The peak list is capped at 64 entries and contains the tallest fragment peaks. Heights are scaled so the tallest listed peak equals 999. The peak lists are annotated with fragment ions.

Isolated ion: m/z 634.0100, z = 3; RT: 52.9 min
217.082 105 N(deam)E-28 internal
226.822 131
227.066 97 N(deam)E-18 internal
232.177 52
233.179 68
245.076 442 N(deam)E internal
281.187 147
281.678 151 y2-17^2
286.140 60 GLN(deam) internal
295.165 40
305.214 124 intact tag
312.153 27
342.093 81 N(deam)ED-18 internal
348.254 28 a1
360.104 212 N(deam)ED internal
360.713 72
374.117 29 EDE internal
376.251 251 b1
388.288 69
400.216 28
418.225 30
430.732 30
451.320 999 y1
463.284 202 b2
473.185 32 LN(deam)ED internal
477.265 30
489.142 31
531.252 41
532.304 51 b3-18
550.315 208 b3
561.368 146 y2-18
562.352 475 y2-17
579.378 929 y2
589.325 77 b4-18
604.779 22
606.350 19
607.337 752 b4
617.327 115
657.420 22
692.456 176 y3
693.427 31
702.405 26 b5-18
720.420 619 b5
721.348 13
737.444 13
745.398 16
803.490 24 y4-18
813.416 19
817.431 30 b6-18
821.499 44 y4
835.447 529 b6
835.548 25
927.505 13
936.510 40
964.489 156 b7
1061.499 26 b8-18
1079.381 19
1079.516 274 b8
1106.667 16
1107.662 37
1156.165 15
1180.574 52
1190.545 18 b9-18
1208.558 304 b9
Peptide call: (tmtpro)-ASSGLN(deam)EDEIQK(tmtpro)
Confidence: near certain
Modified residues: a TMTpro tag on the N-terminus, deamidation on N6 and a TMTpro tag on K12 | Precursor error: -0.0 ppm | Cleavages seen: 11 of 11 | Neutral mass: 1899.008 Da

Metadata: For digestion, trypsin was used. Which instrument? Orbitrap Fusion Lumos.